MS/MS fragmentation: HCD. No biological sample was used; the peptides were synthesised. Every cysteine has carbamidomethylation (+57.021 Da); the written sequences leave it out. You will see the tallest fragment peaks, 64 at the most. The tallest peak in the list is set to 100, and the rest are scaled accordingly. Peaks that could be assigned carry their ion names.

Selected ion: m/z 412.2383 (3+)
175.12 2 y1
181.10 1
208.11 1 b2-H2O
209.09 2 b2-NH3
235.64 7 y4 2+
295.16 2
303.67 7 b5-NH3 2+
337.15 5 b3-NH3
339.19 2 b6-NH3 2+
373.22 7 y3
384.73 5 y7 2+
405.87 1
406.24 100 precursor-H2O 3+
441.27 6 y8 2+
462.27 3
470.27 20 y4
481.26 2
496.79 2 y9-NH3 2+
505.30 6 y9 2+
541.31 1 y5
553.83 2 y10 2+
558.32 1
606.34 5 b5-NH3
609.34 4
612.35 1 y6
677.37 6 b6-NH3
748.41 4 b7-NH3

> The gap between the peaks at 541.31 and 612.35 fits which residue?
That is a gap of 71.04, so it matches alanine (A) (residue mass 71.04).

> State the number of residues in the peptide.
11 residues.

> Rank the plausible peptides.
QPQLRAAPPTR, very strong, 99%

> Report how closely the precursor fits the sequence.
Since the calculated m/z is 412.2387, the error works out to -0.9 ppm.

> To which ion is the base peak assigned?
m/z 406.24, ion precursor-H2O 3+, the whole peptide after loss of water.

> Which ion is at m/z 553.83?
m/z 553.83: y10 2+, the last 10 residues (PQLRAAPPTR), charge 2+.